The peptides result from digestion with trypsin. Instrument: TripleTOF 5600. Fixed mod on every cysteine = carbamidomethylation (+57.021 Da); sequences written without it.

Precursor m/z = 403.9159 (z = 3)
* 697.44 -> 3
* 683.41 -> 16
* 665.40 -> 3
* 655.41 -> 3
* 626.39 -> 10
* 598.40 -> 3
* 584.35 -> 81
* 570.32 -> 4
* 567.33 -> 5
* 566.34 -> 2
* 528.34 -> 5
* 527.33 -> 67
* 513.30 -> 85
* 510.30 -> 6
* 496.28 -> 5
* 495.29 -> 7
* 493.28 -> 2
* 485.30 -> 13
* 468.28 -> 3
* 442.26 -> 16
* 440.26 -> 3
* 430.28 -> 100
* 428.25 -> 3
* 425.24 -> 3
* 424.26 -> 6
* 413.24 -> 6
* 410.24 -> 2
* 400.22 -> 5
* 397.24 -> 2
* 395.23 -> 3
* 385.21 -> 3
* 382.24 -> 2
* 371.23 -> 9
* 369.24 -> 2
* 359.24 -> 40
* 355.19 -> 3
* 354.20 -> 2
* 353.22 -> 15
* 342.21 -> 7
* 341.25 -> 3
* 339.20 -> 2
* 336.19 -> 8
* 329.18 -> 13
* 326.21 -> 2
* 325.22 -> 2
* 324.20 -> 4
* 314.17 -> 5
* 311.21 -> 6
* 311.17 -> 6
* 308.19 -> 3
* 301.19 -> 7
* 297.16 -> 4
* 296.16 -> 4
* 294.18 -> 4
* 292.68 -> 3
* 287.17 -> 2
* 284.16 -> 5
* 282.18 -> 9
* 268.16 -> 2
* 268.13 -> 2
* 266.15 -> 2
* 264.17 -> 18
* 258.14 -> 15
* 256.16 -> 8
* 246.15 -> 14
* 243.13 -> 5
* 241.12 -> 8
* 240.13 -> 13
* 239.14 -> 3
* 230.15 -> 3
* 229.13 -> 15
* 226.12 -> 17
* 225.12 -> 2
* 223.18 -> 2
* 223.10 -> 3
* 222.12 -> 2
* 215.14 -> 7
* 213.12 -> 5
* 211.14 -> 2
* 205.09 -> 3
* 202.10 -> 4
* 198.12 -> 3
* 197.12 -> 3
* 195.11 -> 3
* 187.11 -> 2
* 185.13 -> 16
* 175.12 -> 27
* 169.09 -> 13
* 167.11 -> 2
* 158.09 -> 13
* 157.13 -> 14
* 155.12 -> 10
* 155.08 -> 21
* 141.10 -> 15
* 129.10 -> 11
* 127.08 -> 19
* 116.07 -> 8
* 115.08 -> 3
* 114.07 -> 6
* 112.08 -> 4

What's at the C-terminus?
Arginine, written R.

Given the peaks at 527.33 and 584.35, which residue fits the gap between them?
The distance between the peaks is 57.02, which fits the residue mass of glycine (G), 57.02.

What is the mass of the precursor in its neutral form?
Computed: 1208.726 Da. Method: (m/z − 1.00728) × 3.

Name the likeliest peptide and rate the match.
KELAAIGPALAR
Probability: 0.99

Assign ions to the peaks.
127.08 -> int(GP-CO); 141.10 -> int(PA-CO); 155.08 -> int(GP); 158.09 -> y_1-NH3; 169.09 -> int(PA); 175.12 -> y_1; 213.12 -> b_4-NH3++; 229.13 -> y_2-NH3; 230.15 -> a_2; 240.13 -> b_2-H2O; 241.12 -> b_2-NH3; 243.13 -> int(EL); 246.15 -> y_2; 256.16 -> int(LAA); 258.14 -> b_2; 264.17 -> y_5++; 268.16 -> int(IGP); 282.18 -> int(PAL); 284.16 -> y_6-NH3++; 292.68 -> y_6++; 339.20 -> int(AIGP); 342.21 -> b_7++; 353.22 -> b_3-H2O; 354.20 -> b_3-NH3; 359.24 -> y_3; 371.23 -> b_3; 413.24 -> y_4-NH3; 424.26 -> b_4-H2O; 425.24 -> b_4-NH3; 430.28 -> y_4; 442.26 -> b_4; 468.28 -> y_10-NH3++; 485.30 -> a_5; 495.29 -> b_5-H2O; 496.28 -> b_5-NH3; 510.30 -> y_5-NH3; 513.30 -> b_5; 527.33 -> y_5; 567.33 -> y_6-NH3; 584.35 -> y_6; 626.39 -> b_6; 655.41 -> a_7; 665.40 -> b_7-H2O; 683.41 -> b_7; 697.44 -> y_7

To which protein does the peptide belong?
Enhancer of mRNA-decapping protein 4 (VCS, Q9LTT8), residues 1021 to 1032 (not unique: other genes encoding it, 3).

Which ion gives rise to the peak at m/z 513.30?
At m/z 513.30 the ion is b_5, which denotes the first 5 residues (KELAA), charge 1+.